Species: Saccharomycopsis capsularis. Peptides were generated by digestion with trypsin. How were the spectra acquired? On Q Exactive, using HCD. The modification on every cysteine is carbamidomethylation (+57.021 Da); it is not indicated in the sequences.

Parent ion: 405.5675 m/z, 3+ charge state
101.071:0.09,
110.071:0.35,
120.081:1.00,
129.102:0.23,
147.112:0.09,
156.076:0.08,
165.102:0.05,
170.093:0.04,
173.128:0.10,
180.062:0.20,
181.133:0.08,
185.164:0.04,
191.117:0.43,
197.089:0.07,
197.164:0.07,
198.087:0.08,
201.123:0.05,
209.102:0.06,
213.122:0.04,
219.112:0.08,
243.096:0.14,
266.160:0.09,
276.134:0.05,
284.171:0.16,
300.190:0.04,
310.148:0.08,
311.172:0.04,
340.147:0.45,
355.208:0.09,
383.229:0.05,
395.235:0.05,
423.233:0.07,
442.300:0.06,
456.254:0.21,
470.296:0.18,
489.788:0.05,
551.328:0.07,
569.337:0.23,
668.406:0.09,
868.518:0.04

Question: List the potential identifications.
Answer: AFQSLVLTAHK
Confidence: secure

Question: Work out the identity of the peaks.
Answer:
* 101.071 = Q immonium
* 110.071 = H immonium
* 120.081 = F immonium
* 129.102 = y1-H2O
* 147.112 = y1
* 173.128 = SL-CO internal
* 191.117 = a2
* 201.123 = SL internal
* 209.102 = AH internal
* 219.112 = b2
* 266.160 = y2-H2O
* 276.134 = FQ internal
* 284.171 = y2
* 300.190 = SLV internal
* 310.148 = TAH internal
* 355.208 = y3
* 423.233 = LTAH internal
* 456.254 = y4
* 489.788 = y9-H2O++
* 551.328 = y5-H2O
* 569.337 = y5
* 668.406 = y6
* 868.518 = y8

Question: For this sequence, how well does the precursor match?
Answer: From the calculated m/z, 405.5679, an error of -1.0 ppm follows.